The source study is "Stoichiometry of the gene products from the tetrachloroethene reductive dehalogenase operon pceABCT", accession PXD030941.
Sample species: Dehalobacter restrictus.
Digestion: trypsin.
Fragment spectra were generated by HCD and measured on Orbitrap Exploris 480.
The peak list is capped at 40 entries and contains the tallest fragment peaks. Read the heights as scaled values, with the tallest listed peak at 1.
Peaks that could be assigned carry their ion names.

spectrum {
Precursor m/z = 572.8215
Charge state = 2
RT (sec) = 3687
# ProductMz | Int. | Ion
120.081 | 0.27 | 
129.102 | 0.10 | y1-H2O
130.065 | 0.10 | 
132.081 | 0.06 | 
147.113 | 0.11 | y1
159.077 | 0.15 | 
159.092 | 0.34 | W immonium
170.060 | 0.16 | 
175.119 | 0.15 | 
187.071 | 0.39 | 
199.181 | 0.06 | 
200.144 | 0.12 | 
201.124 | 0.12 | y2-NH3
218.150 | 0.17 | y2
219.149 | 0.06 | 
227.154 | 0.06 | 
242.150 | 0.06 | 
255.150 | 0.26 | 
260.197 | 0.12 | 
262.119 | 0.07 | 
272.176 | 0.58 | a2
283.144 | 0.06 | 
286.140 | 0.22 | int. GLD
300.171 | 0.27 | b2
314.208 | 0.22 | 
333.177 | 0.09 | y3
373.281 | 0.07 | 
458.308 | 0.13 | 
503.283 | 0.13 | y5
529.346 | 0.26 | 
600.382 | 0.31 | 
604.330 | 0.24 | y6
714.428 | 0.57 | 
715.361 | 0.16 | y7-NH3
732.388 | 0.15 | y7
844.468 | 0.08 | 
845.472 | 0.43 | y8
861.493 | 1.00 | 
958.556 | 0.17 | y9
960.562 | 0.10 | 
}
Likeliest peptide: WLIQTGLDAK
Confidence: 99%
Modified residues: none; Formula: C53H85N13O15; Calculated mass: 1143.6288 Da; Error: -0.3 ppm; Bond coverage: 8 of 9; From protein: tRNA-specific 2-thiouridylase MnmA (mnmA, A0A857DGC0); Measured neutral mass: 1143.628 Da; Residues the ladder does not order: G6-L7